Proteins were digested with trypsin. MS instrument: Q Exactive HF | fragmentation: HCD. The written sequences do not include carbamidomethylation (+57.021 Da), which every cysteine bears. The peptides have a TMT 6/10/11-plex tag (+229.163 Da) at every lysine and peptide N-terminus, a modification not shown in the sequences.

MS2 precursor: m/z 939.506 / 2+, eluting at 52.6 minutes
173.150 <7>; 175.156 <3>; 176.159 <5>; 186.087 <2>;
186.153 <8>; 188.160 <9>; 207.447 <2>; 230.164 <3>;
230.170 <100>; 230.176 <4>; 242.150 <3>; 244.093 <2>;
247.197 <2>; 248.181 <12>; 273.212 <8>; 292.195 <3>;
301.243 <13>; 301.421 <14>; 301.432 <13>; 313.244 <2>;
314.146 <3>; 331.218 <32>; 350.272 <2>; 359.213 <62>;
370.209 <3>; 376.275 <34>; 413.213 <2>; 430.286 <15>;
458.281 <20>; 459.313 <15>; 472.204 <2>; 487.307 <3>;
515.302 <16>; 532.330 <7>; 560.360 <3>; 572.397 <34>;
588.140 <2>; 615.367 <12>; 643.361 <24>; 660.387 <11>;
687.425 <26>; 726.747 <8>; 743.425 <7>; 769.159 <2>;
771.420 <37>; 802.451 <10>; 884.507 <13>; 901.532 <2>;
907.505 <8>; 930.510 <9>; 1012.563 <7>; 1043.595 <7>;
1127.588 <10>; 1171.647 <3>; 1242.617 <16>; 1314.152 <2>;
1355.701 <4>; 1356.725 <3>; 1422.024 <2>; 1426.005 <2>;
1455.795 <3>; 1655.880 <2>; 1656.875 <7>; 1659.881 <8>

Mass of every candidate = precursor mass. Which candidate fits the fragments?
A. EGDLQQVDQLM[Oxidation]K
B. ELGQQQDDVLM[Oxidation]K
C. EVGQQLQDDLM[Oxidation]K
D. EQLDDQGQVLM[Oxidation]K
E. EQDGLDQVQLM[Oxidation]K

Which one? C, EVGQQLQDDLM[Oxidation]K. The counts of b and y ions that match are 4 for A, 4 for B, 11 for C, 4 for D and 4 for E.

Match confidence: 99%
Peak labels: 186.09 = int. GQ, 230.17 = intact tag, 242.15 = int. QL, 244.09 = int. QD, 314.15 = int. GQQ, 331.22 = a1+, 359.21 = b1+, 370.21 = int. QQL, 376.28 = y1+, 413.21 = int. VGQQ, 430.29 = a2+, 458.28 = b2+, 459.31 = y2-CH4SO+, 472.20 = int. LQDD, 487.31 = a3+, 515.30 = b3+, 572.40 = y3-CH4SO+, 615.37 = a4+, 643.36 = b4+, 687.43 = y4-CH4SO+, 743.43 = a5+, 771.42 = b5+, 802.45 = y5-CH4SO+, 884.51 = b6+, 907.51 = precursor-CH4SO++, 930.51 = y6-CH4SO+, 1012.56 = b7+, 1043.60 = y7-CH4SO+, 1127.59 = b8+, 1171.65 = y8-CH4SO+, 1242.62 = b9+, 1355.70 = b10+, 1356.73 = y10-CH4SO+, 1455.80 = y11-CH4SO+